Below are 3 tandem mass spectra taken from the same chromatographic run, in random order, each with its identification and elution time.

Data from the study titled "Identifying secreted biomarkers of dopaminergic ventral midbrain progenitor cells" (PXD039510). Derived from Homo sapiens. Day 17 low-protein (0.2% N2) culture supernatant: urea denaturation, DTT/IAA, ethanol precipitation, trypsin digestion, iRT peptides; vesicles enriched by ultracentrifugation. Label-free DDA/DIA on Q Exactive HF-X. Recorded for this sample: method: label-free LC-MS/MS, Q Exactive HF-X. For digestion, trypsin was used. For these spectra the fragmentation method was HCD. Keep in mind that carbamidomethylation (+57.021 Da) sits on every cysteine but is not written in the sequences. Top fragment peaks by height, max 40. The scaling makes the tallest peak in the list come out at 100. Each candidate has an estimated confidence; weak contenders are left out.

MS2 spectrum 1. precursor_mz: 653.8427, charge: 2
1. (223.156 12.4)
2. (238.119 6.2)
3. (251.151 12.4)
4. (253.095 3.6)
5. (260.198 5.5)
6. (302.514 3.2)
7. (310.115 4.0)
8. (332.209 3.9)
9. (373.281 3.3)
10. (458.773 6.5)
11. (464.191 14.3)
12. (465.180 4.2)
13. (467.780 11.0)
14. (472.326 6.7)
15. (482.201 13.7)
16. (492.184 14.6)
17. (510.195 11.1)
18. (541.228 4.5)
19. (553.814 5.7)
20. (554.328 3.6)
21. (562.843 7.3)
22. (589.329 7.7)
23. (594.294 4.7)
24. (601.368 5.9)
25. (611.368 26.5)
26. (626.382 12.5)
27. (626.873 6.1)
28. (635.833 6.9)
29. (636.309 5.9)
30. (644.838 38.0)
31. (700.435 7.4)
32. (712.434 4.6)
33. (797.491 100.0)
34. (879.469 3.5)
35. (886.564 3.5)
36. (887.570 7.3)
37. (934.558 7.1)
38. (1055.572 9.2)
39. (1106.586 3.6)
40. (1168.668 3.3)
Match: EAGDHPVELLAR - 0.99
What each peak is: 472.326 -> y4, 601.368 -> y5 +E, 700.435 -> y6 +V, 797.491 -> y7 +P, 934.558 -> y8 +H, 467.780 -> y8 2+, 1106.586 -> y10 +GD, 589.329 -> y11 2+ +A, 510.195 -> b5, 458.773 -> y8-H2O 2+, 492.184 -> b5-H2O, 482.201 -> a5, 644.838 -> precursor-H2O 2+, 253.095 -> int DH, 310.115 -> int GDH
Retention time: 65.2 min

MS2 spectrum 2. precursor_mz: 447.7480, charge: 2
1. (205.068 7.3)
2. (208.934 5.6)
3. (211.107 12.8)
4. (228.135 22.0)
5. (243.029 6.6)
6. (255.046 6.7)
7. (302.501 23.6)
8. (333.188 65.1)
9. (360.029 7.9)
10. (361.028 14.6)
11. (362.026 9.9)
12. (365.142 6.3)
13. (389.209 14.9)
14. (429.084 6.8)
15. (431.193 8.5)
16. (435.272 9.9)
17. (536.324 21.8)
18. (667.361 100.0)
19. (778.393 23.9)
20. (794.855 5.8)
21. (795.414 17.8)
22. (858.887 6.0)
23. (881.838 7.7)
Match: VQMTFLR - 0.99
What each peak is: 435.272 -> y3 +FLR, 536.324 -> y4 +T, 667.361 -> y5 +M, 795.414 -> y6 +Q, 228.135 -> b2 +VQ, 778.393 -> y6-NH3, 389.209 -> y6-H2O 2+, 211.107 -> b2-NH3
Retention time: 72.0 min

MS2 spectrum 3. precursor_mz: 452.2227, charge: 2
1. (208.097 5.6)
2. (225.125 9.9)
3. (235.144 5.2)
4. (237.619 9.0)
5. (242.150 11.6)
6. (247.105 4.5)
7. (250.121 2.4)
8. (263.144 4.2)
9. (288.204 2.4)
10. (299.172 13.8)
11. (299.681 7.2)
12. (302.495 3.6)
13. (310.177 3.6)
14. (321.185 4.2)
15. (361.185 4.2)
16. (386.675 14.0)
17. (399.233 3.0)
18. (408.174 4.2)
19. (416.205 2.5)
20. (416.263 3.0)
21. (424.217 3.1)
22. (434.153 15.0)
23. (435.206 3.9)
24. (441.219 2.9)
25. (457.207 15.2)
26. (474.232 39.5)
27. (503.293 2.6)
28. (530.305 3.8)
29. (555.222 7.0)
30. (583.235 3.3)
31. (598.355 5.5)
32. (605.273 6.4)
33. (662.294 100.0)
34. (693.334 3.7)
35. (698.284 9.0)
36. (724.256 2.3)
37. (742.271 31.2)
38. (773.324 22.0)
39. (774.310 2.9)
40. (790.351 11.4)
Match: LQGMP[+15.9949]GER - 0.98
What each peak is: 361.185 -> y3 +GER, 474.232 -> y4 +P[+15.9949], 237.619 -> y4 2+, 605.273 -> y5 +M, 662.294 -> y6 +G, 790.351 -> y7 +Q, 242.150 -> b2 +LQ, 299.172 -> b3 +G, 457.207 -> y4-NH3, 773.324 -> y7-NH3, 386.675 -> y7-H2O 2+, 225.125 -> b2-NH3
Retention time: 26.8 min